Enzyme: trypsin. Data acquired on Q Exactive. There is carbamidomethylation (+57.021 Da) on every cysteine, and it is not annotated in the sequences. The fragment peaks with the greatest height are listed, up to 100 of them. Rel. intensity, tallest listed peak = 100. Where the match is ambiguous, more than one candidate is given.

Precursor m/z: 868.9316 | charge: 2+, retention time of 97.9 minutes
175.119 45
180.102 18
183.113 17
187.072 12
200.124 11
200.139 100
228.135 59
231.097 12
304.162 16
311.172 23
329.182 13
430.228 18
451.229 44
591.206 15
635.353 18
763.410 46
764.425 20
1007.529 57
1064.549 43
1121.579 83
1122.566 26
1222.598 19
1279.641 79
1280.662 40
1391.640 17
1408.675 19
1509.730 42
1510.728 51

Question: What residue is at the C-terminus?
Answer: Arginine, i.e. R.

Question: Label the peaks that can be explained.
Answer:
200.139: a2+
1121.579: y11+
1279.641: y13+
228.135: b2+
1007.529: y9+
1510.728: y15+ isotope
763.410: y7+
175.119: y1+
451.229: y3+
1064.549: y10+
1509.730: y15+
311.172: b3-H2O+
1408.675: y14+
635.353: y5+
1391.640: y14-NH3+
304.162: y2+
329.182: b3+
187.072: int(EG)
231.097: int(TE)

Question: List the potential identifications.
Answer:
- NITEGTGGPFGAAIFER, 0.99

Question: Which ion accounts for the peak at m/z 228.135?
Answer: For m/z 228.135, the assignment is b2+: the first 2 residues (NI), charge 1+.